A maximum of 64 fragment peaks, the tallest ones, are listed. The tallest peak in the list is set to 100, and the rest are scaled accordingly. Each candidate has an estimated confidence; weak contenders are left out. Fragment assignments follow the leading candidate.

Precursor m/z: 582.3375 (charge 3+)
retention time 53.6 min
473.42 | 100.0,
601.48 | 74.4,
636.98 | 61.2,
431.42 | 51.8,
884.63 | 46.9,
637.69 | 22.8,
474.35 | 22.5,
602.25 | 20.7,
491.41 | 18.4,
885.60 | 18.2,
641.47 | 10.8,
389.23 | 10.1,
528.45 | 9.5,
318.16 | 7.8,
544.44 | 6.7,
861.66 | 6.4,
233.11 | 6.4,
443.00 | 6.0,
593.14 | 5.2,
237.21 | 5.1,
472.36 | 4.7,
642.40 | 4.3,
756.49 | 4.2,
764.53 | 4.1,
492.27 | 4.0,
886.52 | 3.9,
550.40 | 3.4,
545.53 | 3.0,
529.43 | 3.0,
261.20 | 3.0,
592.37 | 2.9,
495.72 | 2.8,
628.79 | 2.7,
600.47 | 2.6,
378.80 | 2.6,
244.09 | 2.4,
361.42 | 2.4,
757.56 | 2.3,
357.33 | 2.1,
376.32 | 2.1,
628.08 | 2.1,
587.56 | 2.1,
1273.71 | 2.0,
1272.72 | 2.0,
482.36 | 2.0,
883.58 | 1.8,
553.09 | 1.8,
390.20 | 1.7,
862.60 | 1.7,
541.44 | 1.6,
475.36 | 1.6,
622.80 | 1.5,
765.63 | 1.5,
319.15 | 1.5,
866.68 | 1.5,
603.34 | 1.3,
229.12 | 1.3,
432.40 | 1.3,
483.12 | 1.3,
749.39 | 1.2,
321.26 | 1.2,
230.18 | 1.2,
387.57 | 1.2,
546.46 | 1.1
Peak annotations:
376.32 y1
473.42 y2
237.21 y2^2
544.44 y3
601.48 y4
764.53 y5
861.66 y6
431.42 y6^2
528.45 b3
641.47 b4
756.49 b5
884.63 b6
443.00 b6^2
491.41 b7^2
1272.72 b10
636.98 b10^2
600.47 y9-H2O^2
592.37 b9-H2O^2
628.08 b10-H2O^2
474.35 y2 iso1
529.43 b3 iso1
545.53 y3 iso1
642.40 b4 iso1
757.56 b5 iso1
765.63 y5 iso1
862.60 y6 iso1
885.60 b6 iso1
Top hit: [TMT6plex]-NAILDQPYGAPK[TMT6plex] [99%]
Chemical formula: C74[13C]8H131N17[15N]2O22 | Precursor error: -1.1 ppm | Cleavages seen: 9 of 11 | Observed mass: 1743.991 Da | Residues the ladder does not order: N1-I3

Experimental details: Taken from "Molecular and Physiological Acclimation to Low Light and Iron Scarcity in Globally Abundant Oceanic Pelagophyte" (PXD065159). The specimen is from Pelagomonas calceolata. Conditions of this sample: strain: CCMP1756; material: cells; medium: Aquil synthetic seawater; mixed conditions: iron replete, deplete and resupply at high and low light, day and night, plus pooled reference; fraction: 10. Digestion enzyme: trypsin. The mass spectrometer used was LTQ Orbitrap Velos, with CID as the fragmentation method. Expect fragment mass errors of up to 0.5 m/z.